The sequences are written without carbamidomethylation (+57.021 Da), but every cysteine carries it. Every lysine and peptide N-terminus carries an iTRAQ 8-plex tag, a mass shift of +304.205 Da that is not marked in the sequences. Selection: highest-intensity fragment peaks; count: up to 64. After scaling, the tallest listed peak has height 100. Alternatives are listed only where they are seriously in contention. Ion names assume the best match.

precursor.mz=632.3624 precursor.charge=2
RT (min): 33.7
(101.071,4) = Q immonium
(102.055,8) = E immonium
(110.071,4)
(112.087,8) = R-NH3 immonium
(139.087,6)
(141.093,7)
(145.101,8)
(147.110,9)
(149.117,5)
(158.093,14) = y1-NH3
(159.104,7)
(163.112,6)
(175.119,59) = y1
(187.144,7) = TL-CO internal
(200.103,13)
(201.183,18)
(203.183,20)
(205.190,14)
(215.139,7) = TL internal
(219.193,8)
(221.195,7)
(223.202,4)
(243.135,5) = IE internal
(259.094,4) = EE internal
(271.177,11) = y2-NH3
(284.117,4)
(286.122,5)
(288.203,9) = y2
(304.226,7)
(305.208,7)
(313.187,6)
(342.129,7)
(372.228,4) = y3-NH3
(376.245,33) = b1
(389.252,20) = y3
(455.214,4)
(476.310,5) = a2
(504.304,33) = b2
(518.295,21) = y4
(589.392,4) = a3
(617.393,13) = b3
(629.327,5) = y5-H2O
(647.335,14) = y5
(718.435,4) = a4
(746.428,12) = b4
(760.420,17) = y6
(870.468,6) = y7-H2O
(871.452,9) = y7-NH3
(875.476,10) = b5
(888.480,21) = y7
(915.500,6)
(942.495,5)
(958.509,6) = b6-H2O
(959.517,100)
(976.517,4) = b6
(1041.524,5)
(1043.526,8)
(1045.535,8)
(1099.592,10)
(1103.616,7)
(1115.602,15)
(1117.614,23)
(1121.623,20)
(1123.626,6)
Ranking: {"AQIEETLR": "confident"}
Precursor error: -2.7 ppm; Bonds covered: 7 of 7; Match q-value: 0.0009; Stretches of unproven order: none

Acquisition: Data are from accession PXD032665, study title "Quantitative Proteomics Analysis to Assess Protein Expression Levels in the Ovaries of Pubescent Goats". Taxonomy: Capra hircus. Conditions of this sample: strain: Anhui white goat; material: ovary; itraq mix: prepubertal and pubertal ovaries. Digestion protease: trypsin. The peptides were measured on Q Exactive HF.